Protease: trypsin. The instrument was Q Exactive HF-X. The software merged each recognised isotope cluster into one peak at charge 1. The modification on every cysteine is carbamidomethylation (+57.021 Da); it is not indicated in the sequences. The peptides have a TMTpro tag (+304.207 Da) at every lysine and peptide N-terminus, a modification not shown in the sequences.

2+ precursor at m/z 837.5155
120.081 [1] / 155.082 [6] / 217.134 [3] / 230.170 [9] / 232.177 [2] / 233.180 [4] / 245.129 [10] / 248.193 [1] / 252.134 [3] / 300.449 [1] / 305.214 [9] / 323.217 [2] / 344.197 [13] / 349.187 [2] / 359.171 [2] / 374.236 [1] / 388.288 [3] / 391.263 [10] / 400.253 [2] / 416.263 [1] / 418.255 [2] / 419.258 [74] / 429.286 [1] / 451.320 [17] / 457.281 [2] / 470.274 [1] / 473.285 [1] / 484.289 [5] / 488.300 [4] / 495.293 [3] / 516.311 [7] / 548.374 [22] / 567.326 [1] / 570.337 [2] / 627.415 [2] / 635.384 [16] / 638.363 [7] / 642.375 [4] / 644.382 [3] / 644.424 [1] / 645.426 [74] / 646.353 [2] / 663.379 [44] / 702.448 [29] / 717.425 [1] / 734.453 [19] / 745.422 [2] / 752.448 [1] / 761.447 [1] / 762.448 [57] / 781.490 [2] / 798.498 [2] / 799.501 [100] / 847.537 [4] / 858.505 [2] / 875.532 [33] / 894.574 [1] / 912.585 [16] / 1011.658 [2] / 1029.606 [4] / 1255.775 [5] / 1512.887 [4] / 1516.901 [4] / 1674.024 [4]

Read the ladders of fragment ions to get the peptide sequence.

Precursor neutral mass is 1673.016 Da (m/z 837.5155, charge state 2+).

y ions read from the C-terminal end; the starting point is water plus a proton (19.018):
y1 451.320: +432.302 = K(+304.21)
y2 548.374: +97.054 = P
y3 645.426: +97.052 = P
y4 702.448: +57.022 = G
y5 799.501: +97.053 = P
y6 912.585: +113.084 = L/I
y7 1011.658: +99.073 = V
y9 1255.775: +244.117 = a gap consistent with F + P, or L/I + M
From the last y ion up to MH+: 418.25 = N with the terminal +304.21

b ladder, read from the N-terminal end, beginning with a proton (1.007):
b1 419.258: +418.251 = N with the terminal +304.21
b2 516.311: +97.053 = P
b3 663.379: +147.068 = F
b4 762.448: +99.069 = V
b5 875.532: +113.084 = L/I
b7 1029.606: +154.074 = a gap consistent with G + P
Remainder from the last b ion to MH+ minus water: 626.41 = a gap (residues unknown)

Result: NPFVLPGPPK, 1673.016 Da (calculated). The mass differences alone cannot distinguish L from I.

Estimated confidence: near certain
Annotated peaks:
mz,ion
120.081,imm(F)
155.082,int PG
217.134,int PF-CO
245.129,int PF
252.134,int PGP
305.214,whole tag
344.197,int PFV
349.187,int PGPP
391.263,a(1)+
400.253,y(5)++
419.258,b(1)+
451.320,y(1)+
457.281,int PFVL
516.311,b(2)+
548.374,y(2)+
627.415,y(3)-H2O+
635.384,a(3)+
645.426,y(3)+
646.353,b(3)-NH3+
663.379,b(3)+
702.448,y(4)+
734.453,a(4)+
745.422,b(4)-NH3+
762.448,b(4)+
799.501,y(5)+
847.537,a(5)+
858.505,b(5)-NH3+
875.532,b(5)+
912.585,y(6)+
1011.658,y(7)+
1029.606,b(7)+
1255.775,y(9)+
1674.024,parent+